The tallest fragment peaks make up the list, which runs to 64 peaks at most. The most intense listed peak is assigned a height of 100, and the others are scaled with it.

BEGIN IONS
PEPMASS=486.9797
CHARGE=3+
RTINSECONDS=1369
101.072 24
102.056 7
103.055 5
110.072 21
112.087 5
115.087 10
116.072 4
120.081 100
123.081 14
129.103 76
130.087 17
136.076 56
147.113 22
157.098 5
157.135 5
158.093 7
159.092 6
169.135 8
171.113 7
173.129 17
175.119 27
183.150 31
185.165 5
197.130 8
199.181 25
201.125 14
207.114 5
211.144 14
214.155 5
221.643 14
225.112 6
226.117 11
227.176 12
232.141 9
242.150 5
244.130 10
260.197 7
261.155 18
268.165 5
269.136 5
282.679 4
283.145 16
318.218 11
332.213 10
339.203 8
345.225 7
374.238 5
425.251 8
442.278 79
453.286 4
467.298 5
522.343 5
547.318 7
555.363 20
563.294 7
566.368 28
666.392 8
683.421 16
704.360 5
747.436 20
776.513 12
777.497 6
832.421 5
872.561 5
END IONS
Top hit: LGAKPVPIQIPIGR, 0.99
Chemical formula: C68H119N19O16
Share of listed intensity explained: 31%
Cleavages seen: 11 of 13
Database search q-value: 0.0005
From protein: Elongation factor G (fusA, A0A0K2G9I2)
Residues: 155-168
Peak labels:
101.07 → imm Q
112.09 → imm R-NH3
158.09 → y1-NH3
171.11 → b2
175.12 → y1
214.16 → a3
221.64 → y4++
232.14 → y2
242.15 → b3
268.17 → internal PIG
332.21 → b7++
339.20 → internal PIQ
345.23 → y3
425.25 → y4-NH3
442.28 → y4
467.30 → b5
555.36 → y5
566.37 → b6
666.39 → y6-NH3
683.42 → y6

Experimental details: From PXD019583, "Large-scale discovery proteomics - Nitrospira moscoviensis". This sample is of Nitrospira moscoviensis origin. Sample conditions: strain: M-1; genome: NZ_CP011801.1; material: cells; medium: NOB mineral salts medium with nitrite; setting: membrane bioreactor, steady state; extract: membrane protein fraction (DDM solubilised). The sample was digested using trypsin. Instrument: Q Exactive.